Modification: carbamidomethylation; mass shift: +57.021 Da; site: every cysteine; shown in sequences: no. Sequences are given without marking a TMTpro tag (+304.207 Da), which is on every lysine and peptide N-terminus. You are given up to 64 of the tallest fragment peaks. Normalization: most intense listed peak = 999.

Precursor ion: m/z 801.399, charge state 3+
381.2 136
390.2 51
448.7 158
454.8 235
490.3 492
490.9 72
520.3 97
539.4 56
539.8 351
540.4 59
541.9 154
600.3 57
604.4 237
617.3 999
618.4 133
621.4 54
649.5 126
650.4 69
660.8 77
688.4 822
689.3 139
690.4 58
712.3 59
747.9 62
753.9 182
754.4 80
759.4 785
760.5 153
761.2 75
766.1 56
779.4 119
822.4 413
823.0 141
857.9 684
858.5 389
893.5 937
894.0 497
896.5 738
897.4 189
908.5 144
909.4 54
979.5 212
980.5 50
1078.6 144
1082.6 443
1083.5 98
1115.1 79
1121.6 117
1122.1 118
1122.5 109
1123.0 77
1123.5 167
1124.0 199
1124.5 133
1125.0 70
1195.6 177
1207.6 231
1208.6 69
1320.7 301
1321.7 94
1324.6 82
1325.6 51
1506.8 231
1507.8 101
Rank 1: SGATSAEAVELWHAAPGCQR (99%)
Mods: only the fixed ones
Share of listed intensity explained: 79%
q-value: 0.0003
Neutral mass: 2401.175 Da
Annotation:
390.2	b6 2+
448.7	y8 2+
454.8	b7 2+
490.3	b8 2+
520.3	y4 or b3
539.8	b9 2+
541.9	y9 2+ or y14 3+
600.3	y5-NH3
604.4	b10 2+
617.3	y5
618.4	y5 M+1
621.4	b4
660.8	b11 2+
688.4	y6
689.3	y6 M+1
712.3	y12 2+
747.9	y13 2+
753.9	b12 2+
759.4	y7
760.5	y7 M+1
779.4	b6
822.4	b13 2+
857.9	b14 2+
893.5	b15 2+
896.5	y8
897.4	y8 M+1
908.5	b7
909.4	b7 M+1
979.5	b8
980.5	b8 M+1
1078.6	b9
1082.6	y9
1083.5	y9 M+1
1195.6	y10
1207.6	b10
1208.6	b10 M+1
1320.7	b11
1321.7	b11 M+1
1324.6	y11
1325.6	y11 M+1
1506.8	b12
1507.8	b12 M+1

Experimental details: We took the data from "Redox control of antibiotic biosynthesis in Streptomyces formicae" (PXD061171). The sample originates from Streptomyces formicae. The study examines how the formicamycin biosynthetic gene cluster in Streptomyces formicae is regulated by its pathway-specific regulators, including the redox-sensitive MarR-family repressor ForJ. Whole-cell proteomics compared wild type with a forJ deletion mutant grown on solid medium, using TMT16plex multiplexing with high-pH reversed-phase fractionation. Sample conditions: material: whole-cell biomass; medium: SFM agar; time: 5 days growth. Protein cleavage by trypsin. Precursors were fragmented using CID; instrument: Orbitrap Eclipse. Expect fragment mass errors of up to 0.5 m/z.